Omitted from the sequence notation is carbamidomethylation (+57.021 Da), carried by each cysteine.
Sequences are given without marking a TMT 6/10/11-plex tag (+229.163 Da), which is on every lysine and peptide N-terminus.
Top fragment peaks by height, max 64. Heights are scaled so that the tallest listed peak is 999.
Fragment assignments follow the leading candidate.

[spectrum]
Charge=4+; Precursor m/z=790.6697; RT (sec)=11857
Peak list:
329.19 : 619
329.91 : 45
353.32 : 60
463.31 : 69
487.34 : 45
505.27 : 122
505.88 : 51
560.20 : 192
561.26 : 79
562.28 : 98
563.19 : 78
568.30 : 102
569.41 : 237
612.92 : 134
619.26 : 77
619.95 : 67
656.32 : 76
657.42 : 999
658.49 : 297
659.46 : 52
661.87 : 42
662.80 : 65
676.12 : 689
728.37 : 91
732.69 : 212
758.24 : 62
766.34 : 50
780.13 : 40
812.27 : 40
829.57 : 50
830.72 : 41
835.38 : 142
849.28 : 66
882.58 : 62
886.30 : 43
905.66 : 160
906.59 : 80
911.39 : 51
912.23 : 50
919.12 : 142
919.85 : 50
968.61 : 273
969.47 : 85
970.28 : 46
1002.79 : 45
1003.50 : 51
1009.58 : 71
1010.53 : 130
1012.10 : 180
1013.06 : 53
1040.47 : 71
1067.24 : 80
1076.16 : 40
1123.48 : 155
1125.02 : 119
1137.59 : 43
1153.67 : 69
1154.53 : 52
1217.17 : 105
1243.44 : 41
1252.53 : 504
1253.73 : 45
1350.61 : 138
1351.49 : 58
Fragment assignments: 329.19 is b1; 463.31 is y2; 487.34 is b3; 505.27 is y8^2; 560.20 is y3; 561.26 is y3 13C; 562.28 is b8^2; 569.41 is y9^2; 612.92 is y10^2; 657.42 is y4; 658.49 is y4 13C; 676.12 is b10^2; 728.37 is y5; 905.66 is y15^2; 919.12 is b14^2; 968.61 is b15^2; 1009.58 is y8; 1012.10 is b16^2; 1067.24 is b17-18^2 or y18-17^2; 1123.48 is b8; 1125.02 is b18^2; 1137.59 is y9; 1252.53 is b21^2; 1350.61 is b10; 1351.49 is b10 13C
Interpretation: VASS[Phospho]VEQLNIIEDEVSQPLAAPPSK
Confidence: likely, 80%
Runners-up: VAS[Phospho]SVEQLNIIEDEVSQPLAAPPSK (unlikely, 15%)
Protein match: Membrane-associated phosphatidylinositol transfer protein 2 (Pitpnm2, Q6ZPQ6)
Protein positions: 394-418
Organism: Mus musculus

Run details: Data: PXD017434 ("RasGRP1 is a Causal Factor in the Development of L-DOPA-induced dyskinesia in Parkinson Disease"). Source species: Mus musculus. Experimental condition: material: striatum; treatment: L-DOPA; extract: phosphopeptide enrichment (Fe-NTA). Proteins were proteolysed with trypsin. Spectra were recorded on Orbitrap Fusion using CID fragmentation. MS2 resolution: low (0.5 m/z tolerance).